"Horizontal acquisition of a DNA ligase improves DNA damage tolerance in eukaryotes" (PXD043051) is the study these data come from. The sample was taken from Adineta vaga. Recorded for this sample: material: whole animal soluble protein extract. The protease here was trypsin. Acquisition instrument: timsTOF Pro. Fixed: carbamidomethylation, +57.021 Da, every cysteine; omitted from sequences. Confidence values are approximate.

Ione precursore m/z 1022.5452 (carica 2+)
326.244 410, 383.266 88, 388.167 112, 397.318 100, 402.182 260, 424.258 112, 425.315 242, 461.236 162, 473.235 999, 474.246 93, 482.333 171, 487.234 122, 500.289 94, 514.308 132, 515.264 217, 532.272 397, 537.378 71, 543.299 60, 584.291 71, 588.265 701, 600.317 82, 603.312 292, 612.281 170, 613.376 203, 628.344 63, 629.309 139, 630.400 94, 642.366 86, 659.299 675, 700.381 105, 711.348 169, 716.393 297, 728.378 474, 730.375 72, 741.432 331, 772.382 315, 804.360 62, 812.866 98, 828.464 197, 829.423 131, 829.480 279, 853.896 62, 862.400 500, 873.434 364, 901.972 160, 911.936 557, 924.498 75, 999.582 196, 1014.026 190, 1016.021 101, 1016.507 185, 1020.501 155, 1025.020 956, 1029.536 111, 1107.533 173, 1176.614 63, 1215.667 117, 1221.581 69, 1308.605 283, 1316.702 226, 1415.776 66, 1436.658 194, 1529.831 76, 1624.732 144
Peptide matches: {"LQCLNVTTDGIILAADAQK": 0.99}
Monoisotopic mass: 2043.0670 Da; Matched intensity: 32%; Bond coverage: 12 of 18; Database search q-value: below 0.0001; Observed mass: 2043.076 Da; Residues whose order the peaks leave open: L1-Q2, T8-D9, G10-I11, D16-K19
Ions assigned: 461.236 (y4+), 532.272 (y5+ +A), 603.312 (y6+ +A), 716.393 (y7+ +L), 829.480 (y8+ +I), 999.582 (y10+ +GI), 500.289 (y10++), 1215.667 (y12+ +TD), 1316.702 (y13+ +T), 1415.776 (y14+ +V), 1529.831 (y15+ +N), 901.972 (y17++ +CL), 402.182 (b3+ +LQC), 515.264 (b4+ +L), 629.309 (b5+ +N), 728.378 (b6+ +V), 829.423 (b7+ +T), 612.281 (b5-NH3+), 711.348 (b6-NH3+), 700.381 (a6+), 1014.026 (parent-NH3++), 388.167 (int(CLN)), 487.234 (int(CLNV))